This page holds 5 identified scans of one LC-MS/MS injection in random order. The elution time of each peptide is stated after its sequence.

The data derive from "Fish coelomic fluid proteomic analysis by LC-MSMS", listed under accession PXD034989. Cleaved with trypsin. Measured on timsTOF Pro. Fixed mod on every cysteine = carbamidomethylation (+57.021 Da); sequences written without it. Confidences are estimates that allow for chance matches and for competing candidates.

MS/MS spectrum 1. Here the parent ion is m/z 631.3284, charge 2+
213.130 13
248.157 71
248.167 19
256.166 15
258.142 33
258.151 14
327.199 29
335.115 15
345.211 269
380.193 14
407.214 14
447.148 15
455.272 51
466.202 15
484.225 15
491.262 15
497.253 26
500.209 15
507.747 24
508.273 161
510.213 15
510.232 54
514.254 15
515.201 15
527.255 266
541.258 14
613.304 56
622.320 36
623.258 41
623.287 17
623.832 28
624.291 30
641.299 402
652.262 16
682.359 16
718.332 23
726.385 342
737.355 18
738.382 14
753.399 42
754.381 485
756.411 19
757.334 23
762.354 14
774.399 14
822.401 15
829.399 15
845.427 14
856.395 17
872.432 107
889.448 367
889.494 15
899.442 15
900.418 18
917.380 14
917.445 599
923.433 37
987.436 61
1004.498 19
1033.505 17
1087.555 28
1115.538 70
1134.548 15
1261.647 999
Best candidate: RTPGDNIYPTK (prob. 0.99)
Fragment ions: y2 at 248.157, y3 at 345.211, y4 at 508.273, y9 at 1004.498, b2 at 258.151, b5 at 527.255, b6 at 641.299, b7 at 754.381, b8 at 917.445, b9^2 at 507.747, b10 at 1115.538, y3-18 at 327.199, b5-17 at 510.232, b6-18 at 623.287, b7-17 at 737.355, b8-18 at 899.442, b8-17 at 900.418, a6 at 613.304, a7 at 726.385, a8 at 889.448, parent-18^2 at 622.320, parent at 1261.647
Retention time: 16.3 min

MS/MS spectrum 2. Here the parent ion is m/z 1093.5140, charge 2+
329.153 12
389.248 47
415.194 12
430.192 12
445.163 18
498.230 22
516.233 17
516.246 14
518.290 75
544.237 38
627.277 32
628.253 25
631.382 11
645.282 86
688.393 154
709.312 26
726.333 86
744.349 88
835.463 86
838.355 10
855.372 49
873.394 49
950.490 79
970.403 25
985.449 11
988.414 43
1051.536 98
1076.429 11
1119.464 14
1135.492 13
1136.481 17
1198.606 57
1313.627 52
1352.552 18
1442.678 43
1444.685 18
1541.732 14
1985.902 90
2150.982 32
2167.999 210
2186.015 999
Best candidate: TVNSNEVEDFTDFGIETIR (prob. 0.99)
Fragment ions: y3 at 389.248, y4 at 518.290, y5 at 631.382, y6 at 688.393, y7 at 835.463, y8 at 950.490, y9 at 1051.536, y10 at 1198.606, y11 at 1313.627, y12 at 1442.678, y13 at 1541.732, y17 at 1985.902, b5 at 516.246, b6 at 645.282, b7 at 744.349, b8 at 873.394, b9 at 988.414, b10 at 1135.492, b5-18 at 498.230, b6-18 at 627.277, b6-17 at 628.253, b7-18 at 726.333, b8-18 at 855.372, b9-18 at 970.403, parent at 2186.015, internal VNSN at 415.194, internal SNEV at 430.192, internal NSNE at 445.163
Retention time: 81.6 min

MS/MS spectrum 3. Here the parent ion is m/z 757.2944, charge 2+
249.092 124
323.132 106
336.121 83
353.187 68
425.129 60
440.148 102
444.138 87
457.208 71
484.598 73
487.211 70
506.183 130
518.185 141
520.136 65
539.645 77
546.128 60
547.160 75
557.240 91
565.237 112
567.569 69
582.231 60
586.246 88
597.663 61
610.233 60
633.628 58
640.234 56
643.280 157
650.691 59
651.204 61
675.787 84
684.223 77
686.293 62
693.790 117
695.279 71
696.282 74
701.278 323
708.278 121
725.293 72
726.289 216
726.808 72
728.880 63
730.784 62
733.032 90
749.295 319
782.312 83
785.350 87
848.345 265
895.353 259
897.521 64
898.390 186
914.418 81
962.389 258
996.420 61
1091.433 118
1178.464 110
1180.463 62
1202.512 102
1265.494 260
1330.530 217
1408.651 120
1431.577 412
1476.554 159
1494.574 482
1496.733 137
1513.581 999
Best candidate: M[Oxidation]TSSENFDEYM[Oxidation]K (prob. 0.99)
Fragment ions: y3 at 457.208, y4 at 586.246, y5 at 701.278, y6 at 848.345, y7 at 962.389, y8 at 1091.433, y9 at 1178.464, y10 at 1265.494, b2 at 249.092, b3 at 336.121, y7-64 at 898.390, parent-64^2 at 725.293, parent at 1513.581
Retention time: 24.0 min

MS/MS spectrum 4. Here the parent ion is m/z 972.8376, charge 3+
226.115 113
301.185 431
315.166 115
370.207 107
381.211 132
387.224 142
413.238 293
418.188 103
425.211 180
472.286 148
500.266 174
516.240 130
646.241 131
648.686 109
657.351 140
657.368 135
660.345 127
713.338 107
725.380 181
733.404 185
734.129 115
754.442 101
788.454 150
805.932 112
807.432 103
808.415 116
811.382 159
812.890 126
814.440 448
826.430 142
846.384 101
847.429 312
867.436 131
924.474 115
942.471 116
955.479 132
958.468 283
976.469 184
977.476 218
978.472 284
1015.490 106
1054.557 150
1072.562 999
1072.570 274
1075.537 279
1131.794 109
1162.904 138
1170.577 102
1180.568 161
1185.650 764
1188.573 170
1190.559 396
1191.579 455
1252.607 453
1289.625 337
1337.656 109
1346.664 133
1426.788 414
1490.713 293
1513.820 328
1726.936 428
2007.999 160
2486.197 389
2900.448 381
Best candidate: IIGESPQTFVLQISNVDVEDFNGLPGK (prob. 0.99)
Fragment ions: y3 at 301.185, y8 at 847.429, y9 at 976.469, y10 at 1075.537, y11 at 1190.559, y12 at 1289.625, y14 at 1490.713, b4 at 413.238, b5 at 500.266, b7 at 725.380, b8 at 826.430, b10 at 1072.570, b11 at 1185.650, b13 at 1426.788, b14 at 1513.820, b16 at 1726.936, y9-18 at 958.468, b8-18 at 808.415, b9-18 at 955.479, b10-18 at 1054.557, b23-17 at 2486.197, internal ISN at 315.166, y9 iso1 at 977.476
Retention time: 95.5 min

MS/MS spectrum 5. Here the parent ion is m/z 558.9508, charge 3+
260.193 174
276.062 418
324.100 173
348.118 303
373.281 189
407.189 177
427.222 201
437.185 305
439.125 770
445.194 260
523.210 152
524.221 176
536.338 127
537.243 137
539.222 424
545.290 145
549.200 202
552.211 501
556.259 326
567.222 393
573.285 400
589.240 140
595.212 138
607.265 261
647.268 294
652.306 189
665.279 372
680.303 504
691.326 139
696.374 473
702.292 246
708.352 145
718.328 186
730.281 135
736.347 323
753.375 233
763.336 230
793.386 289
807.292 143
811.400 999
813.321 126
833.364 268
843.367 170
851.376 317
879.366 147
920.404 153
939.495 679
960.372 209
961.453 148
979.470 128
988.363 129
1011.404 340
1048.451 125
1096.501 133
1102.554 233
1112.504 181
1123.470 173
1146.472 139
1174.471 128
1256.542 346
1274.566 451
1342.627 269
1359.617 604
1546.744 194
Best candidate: KSVEEYKDCYLLK (prob. 0.99)
Fragment ions: y2 at 260.193, y3 at 373.281, y4 at 536.338, y5 at 696.374, y6 at 811.400, y7 at 939.495, y8 at 1102.554, y12 at 1546.744, b5 at 573.285, b6 at 736.347, b8 at 979.470, y6-18 at 793.386, y10-18 at 1342.627, b4-17 at 427.222, b5-17 at 556.259, b6-18 at 718.328, b8-18 at 961.453, a5 at 545.290, a6 at 708.352, internal YKD at 407.189, internal CYL at 437.185, internal DCY at 439.125, internal SVEE at 445.194, internal DCYL at 552.211, internal YKDC at 567.222
Retention time: 32.6 min